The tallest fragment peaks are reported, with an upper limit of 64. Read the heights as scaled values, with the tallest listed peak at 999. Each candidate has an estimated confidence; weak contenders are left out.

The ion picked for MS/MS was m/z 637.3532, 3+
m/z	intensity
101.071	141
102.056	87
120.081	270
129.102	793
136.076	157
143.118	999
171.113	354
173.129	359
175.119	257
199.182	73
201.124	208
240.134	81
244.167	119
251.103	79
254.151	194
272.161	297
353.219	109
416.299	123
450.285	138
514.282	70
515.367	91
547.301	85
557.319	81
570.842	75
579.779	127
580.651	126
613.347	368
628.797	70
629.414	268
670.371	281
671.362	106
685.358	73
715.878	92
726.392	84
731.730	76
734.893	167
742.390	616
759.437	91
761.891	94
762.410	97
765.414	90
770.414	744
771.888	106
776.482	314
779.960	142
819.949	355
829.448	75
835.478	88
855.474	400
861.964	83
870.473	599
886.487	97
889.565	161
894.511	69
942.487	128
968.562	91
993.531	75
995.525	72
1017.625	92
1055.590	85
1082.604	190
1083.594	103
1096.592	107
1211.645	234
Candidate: GITVAEKENLLEYFKR
Chance of being right: 0.99
Modified residues: none
Calculated mass: 1909.0309 Da
Precursor mass error: +3.6 ppm
Share of listed intensity explained: 64%
Bond coverage: 13 of 15
From protein: RecJ related protein (MMP0547, Q6LZS6)
Residues: 239-254
Species: Methanococcus maripaludis
Fragment annotation:
101.071	141	unassigned
102.056	87	imm. E
120.081	270	imm. F
129.102	793	unassigned
136.076	157	imm. Y
143.118	999	a2
171.113	354	b2
173.129	359	internal TV-CO
175.119	257	y1
199.182	73	unassigned
201.124	208	internal TV
240.134	81	unassigned
244.167	119	a3
251.103	79	unassigned
254.151	194	b3-H2O
272.161	297	b3
353.219	109	b4-H2O
416.299	123	unassigned
450.285	138	y3
514.282	70	unassigned
515.367	91	unassigned
547.301	85	unassigned
557.319	81	unassigned
570.842	75	unassigned
579.779	127	unassigned
580.651	126	y14^3
613.347	368	y4
628.797	70	unassigned
629.414	268	unassigned
670.371	281	y10^2
671.362	106	unassigned
685.358	73	unassigned
715.878	92	unassigned
726.392	84	unassigned
731.730	76	unassigned
734.893	167	y11^2
742.390	616	y5
759.437	91	unassigned
761.891	94	unassigned
762.410	97	unassigned
765.414	90	unassigned
770.414	744	y12^2
771.888	106	unassigned
776.482	314	unassigned
779.960	142	unassigned
819.949	355	y13^2
829.448	75	unassigned
835.478	88	unassigned
855.474	400	y6
861.964	83	y14-NH3^2
870.473	599	y14^2
886.487	97	unassigned
889.565	161	unassigned
894.511	69	unassigned
942.487	128	b9
968.562	91	y7
993.531	75	unassigned
995.525	72	unassigned
1017.625	92	unassigned
1055.590	85	unassigned
1082.604	190	y8
1083.594	103	unassigned
1096.592	107	unassigned
1211.645	234	y9
Probably co-isolated: KLISDTTTQGGKEAVQLFNVLKR (4+, m/z 637.37): 416.30 [y3] | 515.37 [y4] | 629.41 [y5] | 776.48 [y6] | 889.57 [y7] | 1017.63 [y8]

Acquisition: The study covers Nitratidesulfovibrio vulgaris str. Hildenborough and Methanococcus maripaludis S2. Sample conditions: treatment: monoculture; material: whole cells; medium: CCMA medium, anaerobic, 37 °C; time: stationary phase. Peptides were generated by digestion with trypsin. Fragmentation was carried out by HCD, with Orbitrap Exploris 480 as the instrument.